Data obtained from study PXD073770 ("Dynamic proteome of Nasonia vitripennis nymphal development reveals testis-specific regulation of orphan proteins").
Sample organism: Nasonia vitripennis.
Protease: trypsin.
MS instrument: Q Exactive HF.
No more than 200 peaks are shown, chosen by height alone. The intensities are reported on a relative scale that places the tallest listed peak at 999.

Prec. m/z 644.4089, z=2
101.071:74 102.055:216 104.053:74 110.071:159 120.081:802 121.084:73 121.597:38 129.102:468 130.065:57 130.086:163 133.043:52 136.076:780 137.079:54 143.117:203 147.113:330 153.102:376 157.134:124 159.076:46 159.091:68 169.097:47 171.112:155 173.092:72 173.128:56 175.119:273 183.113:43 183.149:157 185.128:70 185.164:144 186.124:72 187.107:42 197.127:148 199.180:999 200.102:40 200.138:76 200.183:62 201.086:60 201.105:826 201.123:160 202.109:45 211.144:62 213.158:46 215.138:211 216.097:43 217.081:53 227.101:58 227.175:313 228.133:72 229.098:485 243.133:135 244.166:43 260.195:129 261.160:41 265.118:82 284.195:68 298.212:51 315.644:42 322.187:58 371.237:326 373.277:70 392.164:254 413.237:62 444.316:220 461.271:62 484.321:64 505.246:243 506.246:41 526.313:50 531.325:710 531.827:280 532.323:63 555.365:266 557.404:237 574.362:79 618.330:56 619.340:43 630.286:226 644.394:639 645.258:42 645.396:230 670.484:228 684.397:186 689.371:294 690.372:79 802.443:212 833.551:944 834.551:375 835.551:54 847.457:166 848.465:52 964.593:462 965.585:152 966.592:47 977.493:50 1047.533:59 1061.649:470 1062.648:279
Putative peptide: LLPMYIIALLK (prob. 99%)
Calculated monoisotopic mass: 1286.8036 Da
Error: -0.3 ppm
Organism: Nasonia vitripennis
Fragment annotation:
199.180  a2
833.551  y7
201.105  PM-CO internal
136.076  immonium Y
531.325  y9++
229.098  PM internal
1061.649  y9
129.102  y1-H2O
964.593  y8
834.551  y7 isotope
147.113  y1
227.175  b2
689.371  PMYIIA internal
531.827  y9++ isotope
1062.648  y9 isotope
392.164  PMY internal
505.246  LPMY internal
557.404  y5
670.484  y6
444.316  y4
130.086  y1-NH3
183.149  LP-CO internal
260.195  y2
157.134  IA-CO internal
690.372  PMYIIA internal isotope
104.053  immonium M
373.277  y3
185.128  IA internal
211.144  LP internal
461.271  YIIA internal
200.183  a2 isotope
618.330  b5
835.551  y7 2nd isotope
137.079  immonium Y isotope
298.212  IIA internal
202.109  PM-CO internal isotope
506.246  LPMY internal isotope